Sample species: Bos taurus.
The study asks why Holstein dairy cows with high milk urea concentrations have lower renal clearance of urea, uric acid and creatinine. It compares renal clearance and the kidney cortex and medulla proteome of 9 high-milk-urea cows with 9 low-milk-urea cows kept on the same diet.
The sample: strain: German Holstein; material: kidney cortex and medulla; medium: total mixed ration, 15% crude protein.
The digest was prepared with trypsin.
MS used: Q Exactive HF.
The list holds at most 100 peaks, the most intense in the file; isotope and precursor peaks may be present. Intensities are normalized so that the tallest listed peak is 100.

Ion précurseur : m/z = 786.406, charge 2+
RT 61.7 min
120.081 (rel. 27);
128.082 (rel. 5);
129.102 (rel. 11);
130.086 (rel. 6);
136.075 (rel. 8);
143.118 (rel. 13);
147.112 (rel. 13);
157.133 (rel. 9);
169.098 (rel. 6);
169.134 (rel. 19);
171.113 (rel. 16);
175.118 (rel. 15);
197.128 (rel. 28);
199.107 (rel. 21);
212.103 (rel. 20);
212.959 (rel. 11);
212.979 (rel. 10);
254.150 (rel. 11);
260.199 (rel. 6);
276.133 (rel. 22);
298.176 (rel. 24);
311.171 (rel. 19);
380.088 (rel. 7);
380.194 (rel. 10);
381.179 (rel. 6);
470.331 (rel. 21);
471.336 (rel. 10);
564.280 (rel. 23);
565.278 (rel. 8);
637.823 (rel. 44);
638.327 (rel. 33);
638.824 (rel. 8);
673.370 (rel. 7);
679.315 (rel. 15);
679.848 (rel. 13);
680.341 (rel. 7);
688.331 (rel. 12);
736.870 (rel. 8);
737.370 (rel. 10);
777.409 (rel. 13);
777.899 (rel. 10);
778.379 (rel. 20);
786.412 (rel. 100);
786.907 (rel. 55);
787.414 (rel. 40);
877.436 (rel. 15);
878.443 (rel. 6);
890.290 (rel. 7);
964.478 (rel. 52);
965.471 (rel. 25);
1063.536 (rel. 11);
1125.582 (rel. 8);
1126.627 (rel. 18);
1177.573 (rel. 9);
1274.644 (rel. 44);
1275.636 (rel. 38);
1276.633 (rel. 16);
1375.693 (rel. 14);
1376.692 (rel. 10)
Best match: no peptide assigned